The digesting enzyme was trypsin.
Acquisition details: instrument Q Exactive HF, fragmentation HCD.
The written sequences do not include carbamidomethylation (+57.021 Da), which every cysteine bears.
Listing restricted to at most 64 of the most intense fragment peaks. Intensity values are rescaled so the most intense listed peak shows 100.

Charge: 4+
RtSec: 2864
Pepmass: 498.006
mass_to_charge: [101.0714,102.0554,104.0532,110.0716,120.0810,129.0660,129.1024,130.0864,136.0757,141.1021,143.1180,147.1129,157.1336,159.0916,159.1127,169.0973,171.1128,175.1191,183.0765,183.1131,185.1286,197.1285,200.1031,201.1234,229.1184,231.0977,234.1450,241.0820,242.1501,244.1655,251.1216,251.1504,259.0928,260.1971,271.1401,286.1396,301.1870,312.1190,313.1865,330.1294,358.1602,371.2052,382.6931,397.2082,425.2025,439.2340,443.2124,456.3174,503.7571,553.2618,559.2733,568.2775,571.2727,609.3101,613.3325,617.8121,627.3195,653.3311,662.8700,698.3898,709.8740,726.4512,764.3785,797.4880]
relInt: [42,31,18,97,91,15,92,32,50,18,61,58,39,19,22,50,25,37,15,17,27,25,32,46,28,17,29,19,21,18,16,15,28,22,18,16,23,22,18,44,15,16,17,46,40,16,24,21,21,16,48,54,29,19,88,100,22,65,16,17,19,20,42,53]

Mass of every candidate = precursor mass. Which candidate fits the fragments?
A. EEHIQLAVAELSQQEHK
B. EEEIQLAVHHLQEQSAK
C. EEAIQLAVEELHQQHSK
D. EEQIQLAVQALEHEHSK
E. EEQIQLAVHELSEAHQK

Selected: C, EEAIQLAVEELHQQHSK. Count of matched b and y ions: 3 for A, 2 for B, 16 for C, 4 for D and 2 for E.

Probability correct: 99%
Annotated peaks:
y1 +K 147.11
y2 +S 234.15
y3 +H 371.21
y5 +QQ 627.32
y6 +H 764.38
y6^2+ 382.69
y7^2+ +L 439.23
y8^2+ +E 503.76
y9^2+ +E 568.28
y10^2+ +V 617.81
y11^2+ +A 653.33
y12^2+ +L 709.87
b2 +EE 259.09
b3 +A 330.13
b4 +I 443.21
b5 +Q 571.27
y1-H2O 129.10
y1-NH3 130.09
y5-H2O 609.31
y9-H2O^2+ 559.27
b2-H2O 241.08
b3-H2O 312.12
b4-H2O 425.20
b5-H2O 553.26
a1 102.06
a2 231.10
int AV-CO 143.12
int AI-CO 157.13
int AV 171.11
int AI 185.13
int VE-CO 201.12
int VE 229.12
int IQ 242.15
int LH 251.15
int AIQ 313.19
int VEE 358.16
imm(Q) 101.07
imm(H) 110.07